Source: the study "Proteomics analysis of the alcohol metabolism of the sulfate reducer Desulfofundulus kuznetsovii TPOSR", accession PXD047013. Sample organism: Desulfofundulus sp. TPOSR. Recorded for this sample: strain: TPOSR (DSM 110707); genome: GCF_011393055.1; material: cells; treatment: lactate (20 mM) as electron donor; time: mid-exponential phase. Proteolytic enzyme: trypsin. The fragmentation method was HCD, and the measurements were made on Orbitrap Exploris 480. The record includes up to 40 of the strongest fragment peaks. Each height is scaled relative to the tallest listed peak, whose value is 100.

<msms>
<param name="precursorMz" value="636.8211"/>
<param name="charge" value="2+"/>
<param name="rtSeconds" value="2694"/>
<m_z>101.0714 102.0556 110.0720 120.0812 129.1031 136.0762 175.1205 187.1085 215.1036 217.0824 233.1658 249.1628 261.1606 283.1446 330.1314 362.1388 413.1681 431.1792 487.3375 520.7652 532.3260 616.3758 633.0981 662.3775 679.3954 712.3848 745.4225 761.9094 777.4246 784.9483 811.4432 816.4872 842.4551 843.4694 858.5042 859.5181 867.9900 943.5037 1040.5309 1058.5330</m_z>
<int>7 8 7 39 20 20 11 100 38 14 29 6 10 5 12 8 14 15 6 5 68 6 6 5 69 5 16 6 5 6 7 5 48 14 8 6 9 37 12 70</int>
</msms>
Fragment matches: imm. F = 120.0812, imm. Y = 136.0762, y1 = 175.1205, a2 = 187.1085, b2 = 215.1036, internal DT = 217.0824, internal LF-28 = 233.1658, internal LF = 261.1606, b3 = 330.1314, b4-18 = 413.1681, b4 = 431.1792, y8-18^2 = 520.7652, y4 = 532.3260, y5 = 679.3954, y6 = 842.4551, y7 = 943.5037, y8-18 = 1040.5309, y8 = 1058.5330
Proposed peptide: DVDTYFPLFR [0.99]
Precursor mass error: +7.1 ppm | Bond coverage: 6 of 9 | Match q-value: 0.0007 | Source protein: DNA helicase/exodeoxyribonuclease V, subunit B (SAMN02745219_01957, A0A1M6HA41) | Protein positions: 342-351 | Residues the ladder does not order: D1-V2, P7-F9